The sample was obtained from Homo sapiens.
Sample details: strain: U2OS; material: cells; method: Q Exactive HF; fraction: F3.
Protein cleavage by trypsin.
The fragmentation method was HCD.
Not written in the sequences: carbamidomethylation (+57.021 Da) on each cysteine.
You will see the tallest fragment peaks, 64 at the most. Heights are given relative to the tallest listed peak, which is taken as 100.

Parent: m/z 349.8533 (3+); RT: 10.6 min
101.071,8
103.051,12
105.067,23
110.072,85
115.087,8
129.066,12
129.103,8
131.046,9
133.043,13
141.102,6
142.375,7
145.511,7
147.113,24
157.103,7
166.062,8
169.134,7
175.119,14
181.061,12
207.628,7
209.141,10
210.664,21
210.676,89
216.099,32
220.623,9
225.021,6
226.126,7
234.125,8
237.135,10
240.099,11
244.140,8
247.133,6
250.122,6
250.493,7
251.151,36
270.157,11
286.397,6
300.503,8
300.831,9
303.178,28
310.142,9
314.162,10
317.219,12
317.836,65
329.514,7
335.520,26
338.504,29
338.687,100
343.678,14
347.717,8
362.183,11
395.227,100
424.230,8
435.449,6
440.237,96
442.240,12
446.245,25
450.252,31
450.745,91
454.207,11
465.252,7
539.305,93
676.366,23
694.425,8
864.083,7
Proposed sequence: [Carbamyl]-SQLHVHQR, firm
Modified residues: carbamylation on the N-terminus
Calculated mass: 1046.5370 Da
Precursor error: +1.0 ppm
Explained intensity: 52%
Stretches of unproven order: none
Fragment assignments:
* 101.07 = imm. Q
* 103.05 = a1
* 110.07 = imm. H
* 131.05 = b1
* 175.12 = y1
* 209.14 = int HV-CO
* 220.62 = y3 2+
* 226.13 = y5 3+
* 237.14 = int HV
* 251.15 = int LH
* 270.16 = y4 2+
* 303.18 = y2
* 338.69 = y5 2+
* 395.23 = y6 2+
* 440.24 = y3
* 450.75 = y7-NH3 2+
* 539.31 = y4
* 676.37 = y5